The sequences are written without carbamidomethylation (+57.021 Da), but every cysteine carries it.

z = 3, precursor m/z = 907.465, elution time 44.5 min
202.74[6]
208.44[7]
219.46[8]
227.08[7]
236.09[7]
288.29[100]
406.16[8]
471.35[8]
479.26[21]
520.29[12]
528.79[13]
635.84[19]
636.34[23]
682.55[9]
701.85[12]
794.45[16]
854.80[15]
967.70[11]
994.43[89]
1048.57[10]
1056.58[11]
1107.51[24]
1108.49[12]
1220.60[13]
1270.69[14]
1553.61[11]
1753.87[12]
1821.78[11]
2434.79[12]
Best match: QERPLAVYVVDMVLLPEEMFGER (confidence 90%)
PTMs: none
Calculated monoisotopic mass: 2719.3713 Da
Explained intensity: 47%
Cleavages seen: 7 of 22
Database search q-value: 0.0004
Precursor neutral mass: 2719.373 Da
Annotated peaks: 994.43 = y8, 1107.51 = y9, 636.34 = b11²⁺ isotope, 479.26 = b8²⁺, 635.84 = b11²⁺, 794.45 = b7, 1270.69 = b11, 528.79 = b9²⁺, 1220.60 = y10, 1056.58 = b9

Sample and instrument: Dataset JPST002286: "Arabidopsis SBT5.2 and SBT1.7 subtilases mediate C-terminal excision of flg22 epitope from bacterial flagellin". The digesting enzyme was trypsin. Fragmentation: HCD; instrument: Q Exactive.